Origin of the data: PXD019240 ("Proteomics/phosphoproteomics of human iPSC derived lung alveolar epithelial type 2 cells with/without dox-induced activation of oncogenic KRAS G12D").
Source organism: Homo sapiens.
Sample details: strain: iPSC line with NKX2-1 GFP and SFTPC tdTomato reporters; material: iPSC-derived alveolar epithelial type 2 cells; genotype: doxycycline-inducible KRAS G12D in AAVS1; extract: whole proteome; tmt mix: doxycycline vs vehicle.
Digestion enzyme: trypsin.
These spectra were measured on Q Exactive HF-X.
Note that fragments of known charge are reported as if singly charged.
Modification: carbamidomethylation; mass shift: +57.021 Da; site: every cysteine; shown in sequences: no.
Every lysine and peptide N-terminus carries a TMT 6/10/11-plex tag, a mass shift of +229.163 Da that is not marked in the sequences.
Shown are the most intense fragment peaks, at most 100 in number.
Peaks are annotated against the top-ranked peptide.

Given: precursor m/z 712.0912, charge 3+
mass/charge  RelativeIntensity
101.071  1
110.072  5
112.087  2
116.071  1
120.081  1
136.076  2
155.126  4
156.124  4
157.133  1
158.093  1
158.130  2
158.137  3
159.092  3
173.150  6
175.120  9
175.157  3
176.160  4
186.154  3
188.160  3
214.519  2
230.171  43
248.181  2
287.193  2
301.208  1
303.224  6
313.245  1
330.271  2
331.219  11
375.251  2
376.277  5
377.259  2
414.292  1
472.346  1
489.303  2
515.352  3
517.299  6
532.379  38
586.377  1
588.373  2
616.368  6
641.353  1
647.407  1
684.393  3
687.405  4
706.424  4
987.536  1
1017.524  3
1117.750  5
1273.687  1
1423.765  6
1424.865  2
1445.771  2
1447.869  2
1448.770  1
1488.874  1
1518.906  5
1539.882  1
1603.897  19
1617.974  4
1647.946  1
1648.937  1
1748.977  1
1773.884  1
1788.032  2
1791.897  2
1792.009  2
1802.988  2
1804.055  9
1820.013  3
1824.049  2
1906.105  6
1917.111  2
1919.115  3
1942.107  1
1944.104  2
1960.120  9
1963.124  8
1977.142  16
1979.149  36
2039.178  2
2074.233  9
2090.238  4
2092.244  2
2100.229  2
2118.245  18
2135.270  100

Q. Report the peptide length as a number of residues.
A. Residue count: 12.

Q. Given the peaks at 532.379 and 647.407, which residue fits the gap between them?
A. Delta = 115.028; match: aspartate (D) (residue mass 115.027).

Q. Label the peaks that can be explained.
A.
175.120 y1 +R
532.379 y2 +K
647.407 y3 +D
1117.750 y5 +IK
1447.869 y8 +SNE
1518.906 y9 +A
1617.974 y10 +V
1804.055 y11 +W
331.219 b1 +T
517.299 b2 +W
616.368 b3 +V
687.405 b4 +A
1017.524 b7 +SNE
158.093 y1-NH3
515.352 y2-NH3
303.224 a1
489.303 a2
588.373 a3
706.424 precursor-NH3+++
586.377 IKD internal
112.087 immonium R-NH3
159.092 immonium W
230.171 tag ion

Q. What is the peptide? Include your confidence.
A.
#1 TWVASNEIKDKR: 99%

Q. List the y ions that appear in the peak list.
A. y1, y2, y3, y5, y8, y9, y10 and y11.

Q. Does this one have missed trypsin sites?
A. After K9 and K11; 2 in total.

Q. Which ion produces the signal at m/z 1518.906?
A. m/z 1518.906 is y9: the last 9 residues (ASNEIKDKR), charge 1+.